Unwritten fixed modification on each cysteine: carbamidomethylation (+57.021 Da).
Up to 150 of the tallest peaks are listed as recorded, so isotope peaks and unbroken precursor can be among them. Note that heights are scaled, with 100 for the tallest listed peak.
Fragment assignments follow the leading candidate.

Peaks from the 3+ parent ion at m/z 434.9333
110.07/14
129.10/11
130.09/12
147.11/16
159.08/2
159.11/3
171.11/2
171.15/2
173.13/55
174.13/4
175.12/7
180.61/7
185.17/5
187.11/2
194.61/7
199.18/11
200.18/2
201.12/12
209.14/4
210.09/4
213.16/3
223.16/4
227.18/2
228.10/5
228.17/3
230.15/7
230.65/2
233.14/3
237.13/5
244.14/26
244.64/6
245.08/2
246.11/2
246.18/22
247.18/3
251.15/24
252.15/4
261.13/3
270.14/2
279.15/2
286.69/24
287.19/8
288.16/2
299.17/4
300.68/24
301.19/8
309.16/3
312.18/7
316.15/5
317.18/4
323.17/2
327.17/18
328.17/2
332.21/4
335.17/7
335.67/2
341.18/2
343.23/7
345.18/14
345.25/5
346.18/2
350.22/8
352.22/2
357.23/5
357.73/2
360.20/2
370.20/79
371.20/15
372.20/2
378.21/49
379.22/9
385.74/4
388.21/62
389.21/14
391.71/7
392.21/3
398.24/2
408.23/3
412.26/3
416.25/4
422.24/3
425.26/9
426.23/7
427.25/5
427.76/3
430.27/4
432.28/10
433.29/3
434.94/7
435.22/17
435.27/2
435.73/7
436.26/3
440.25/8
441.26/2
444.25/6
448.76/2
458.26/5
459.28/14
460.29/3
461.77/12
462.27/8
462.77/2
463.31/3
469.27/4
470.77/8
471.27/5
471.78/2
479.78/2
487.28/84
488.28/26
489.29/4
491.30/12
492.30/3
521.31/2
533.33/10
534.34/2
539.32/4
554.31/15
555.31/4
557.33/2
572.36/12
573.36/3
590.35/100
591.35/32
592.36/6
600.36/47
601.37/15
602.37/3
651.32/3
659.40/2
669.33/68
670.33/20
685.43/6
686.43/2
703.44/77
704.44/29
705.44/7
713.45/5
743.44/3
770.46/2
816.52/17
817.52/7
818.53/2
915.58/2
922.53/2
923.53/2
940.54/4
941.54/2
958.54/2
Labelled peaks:
147.11: y1 +K
246.18: y2 +V
345.25: y3 +V
173.13: y3²⁺
432.28: y4 +S
533.33: y5 +T
590.35: y6 +G
703.44: y7 +I
352.22: y7²⁺
816.52: y8 +L
251.15: b2 +HL
388.21: b3 +H
194.61: b3²⁺
487.28: b4 +V
244.14: b4²⁺
600.36: b5 +L
300.68: b5²⁺
713.45: b6 +I
357.23: b6²⁺
770.46: b7 +G
385.74: b7²⁺
479.78: b9²⁺ +TS
129.10: y1-H2O
130.09: y1-NH3
228.17: y2-H2O
685.43: y7-H2O
233.14: b2-H2O
370.20: b3-H2O
469.27: b4-H2O
427.25: b8-H2O²⁺
940.54: b9-H2O
470.77: b9-H2O²⁺
223.16: a2
459.28: a4
434.94: prec³⁺
159.08: internal GT
159.11: internal SV-CO
171.11: internal IG
185.17: internal VL-CO
187.11: internal SV
199.18: internal LI-CO
209.14: internal HV-CO
213.16: internal VL
227.18: internal LI
228.10: internal GTS-H2O
237.13: internal HV
246.11: internal GTS
270.14: internal TSV-H2O
288.16: internal TSV
345.18: internal GTSV
350.22: internal LHV
463.31: internal LHVL
110.07: H immonium
200.18: internal LI-CO+i
244.64: b4²⁺+i
247.18: y2+i
252.15: b2+i
301.19: b5²⁺+i
346.18: internal GTSV+i
357.73: b6²⁺+i
371.20: b3-H2O+i
372.20: b3-H2O+2i
389.21: b3+i
433.29: y4+i
435.27: prec³⁺+i
460.29: a4+i
471.27: b9-H2O²⁺+i
471.78: b9-H2O²⁺+2i
488.28: b4+i
489.29: b4+2i
534.34: y5+i
591.35: y6+i
592.36: y6+2i
601.37: b5+i
602.37: b5+2i
686.43: y7-H2O+i
704.44: y7+i
705.44: y7+2i
817.52: y8+i
818.53: y8+2i
941.54: b9-H2O+i
Top candidate: HLHVLIGTSVVK (0.99)
Mods: none | Chemical formula: C60H103N17O15 | Bond coverage: 10 of 11 | Precursor neutral mass: 1301.778 Da

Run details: The sample originates from Homo sapiens. The enzyme used for digestion was trypsin. Tandem mass spectra were obtained by HCD.